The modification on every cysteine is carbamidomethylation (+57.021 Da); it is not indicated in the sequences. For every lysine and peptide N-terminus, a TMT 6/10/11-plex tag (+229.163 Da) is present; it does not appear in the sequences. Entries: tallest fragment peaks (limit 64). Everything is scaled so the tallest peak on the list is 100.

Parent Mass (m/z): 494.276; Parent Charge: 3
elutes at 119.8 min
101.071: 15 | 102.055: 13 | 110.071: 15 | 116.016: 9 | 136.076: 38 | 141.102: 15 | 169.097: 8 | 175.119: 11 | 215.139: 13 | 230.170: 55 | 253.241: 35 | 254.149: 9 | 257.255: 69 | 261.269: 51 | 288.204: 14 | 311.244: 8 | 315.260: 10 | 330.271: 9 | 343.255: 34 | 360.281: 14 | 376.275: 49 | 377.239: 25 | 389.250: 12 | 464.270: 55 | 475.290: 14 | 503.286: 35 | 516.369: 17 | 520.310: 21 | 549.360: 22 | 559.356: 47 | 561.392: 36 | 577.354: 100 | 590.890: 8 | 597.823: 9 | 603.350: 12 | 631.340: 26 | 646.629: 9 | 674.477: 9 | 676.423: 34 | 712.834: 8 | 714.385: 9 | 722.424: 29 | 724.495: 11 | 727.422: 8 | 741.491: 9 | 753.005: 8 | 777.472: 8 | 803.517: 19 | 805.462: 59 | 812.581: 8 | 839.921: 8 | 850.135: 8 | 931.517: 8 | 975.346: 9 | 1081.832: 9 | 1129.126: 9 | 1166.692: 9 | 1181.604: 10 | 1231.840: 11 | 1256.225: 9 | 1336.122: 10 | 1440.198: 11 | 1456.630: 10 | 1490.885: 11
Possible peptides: {"LCQQYGLTLR": "secure"}
Mods: only the fixed ones
Calculated mass: 1479.8071 Da
Share of listed intensity explained: 27%
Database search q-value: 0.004
Measured neutral mass: 1479.806 Da
Assigned peaks:
* 175.119 = y1
* 288.204 = y2
* 389.250 = y3
* 559.356 = y5
* 722.424 = y6
* 343.255 = b1
* 503.286 = b2
* 631.340 = b3
* 315.260 = a1
* 475.290 = a2
* 603.350 = a3
* 101.071 = imm. Q
* 136.076 = imm. Y
* 230.170 = tag ion

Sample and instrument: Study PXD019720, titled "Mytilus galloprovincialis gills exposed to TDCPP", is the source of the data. Sample origin: Mytilus galloprovincialis. Recorded for this sample: run type: fraction series; material: gills; mixed conditions: control, solvent control (acetone) and TDCPP 10 µg/L at 7 and 28 days; extract: high pH reversed-phase peptide fraction; fraction: fraction 7. Proteins were proteolysed with trypsin. The instrument in this experiment was LTQ Orbitrap Elite.